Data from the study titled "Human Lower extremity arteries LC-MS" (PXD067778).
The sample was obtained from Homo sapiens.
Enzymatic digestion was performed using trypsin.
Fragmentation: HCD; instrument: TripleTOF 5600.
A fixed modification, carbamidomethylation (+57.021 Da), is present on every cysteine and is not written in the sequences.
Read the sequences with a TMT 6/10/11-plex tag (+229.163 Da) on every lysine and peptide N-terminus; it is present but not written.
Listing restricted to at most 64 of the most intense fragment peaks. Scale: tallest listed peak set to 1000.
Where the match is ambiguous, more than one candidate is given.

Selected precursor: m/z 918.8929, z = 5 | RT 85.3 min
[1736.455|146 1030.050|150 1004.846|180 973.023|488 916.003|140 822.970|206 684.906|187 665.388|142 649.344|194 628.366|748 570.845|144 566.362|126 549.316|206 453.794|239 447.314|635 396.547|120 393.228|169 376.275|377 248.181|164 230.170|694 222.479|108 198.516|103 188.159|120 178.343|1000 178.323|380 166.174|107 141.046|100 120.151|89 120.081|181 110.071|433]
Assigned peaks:
| m/z | ion |
|---|---|
| 376.275 | y1 |
| 447.314 | y2 |
| 665.388 | y4 |
| 393.228 | b1 |
| 549.316 | b3 |
| 453.794 | b4++ |
| 570.845 | b6++ |
| 628.366 | b7++ |
| 684.906 | b8++ |
| 822.970 | b10++ |
| 973.023 | b13++ |
| 110.071 | immonium H |
| 120.081 | immonium F |
| 230.170 | tag ion |
Assignment: YGVKPHDIFEANDLFENTNHTQVQSTLLALASMAK
Certainty: 90%
Molecular formula: C197[13C]12H328N49[15N]3O61S | Monoisotopic mass: 4589.4197 Da | Precursor error: +1.8 ppm | Backbone bonds with an ion: 11 of 34 | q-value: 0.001 | Protein match: Calponin-1 (CNN1, P51911) | Residues: 98-132 | Organism: Homo sapiens | Measured neutral mass: 4589.428 Da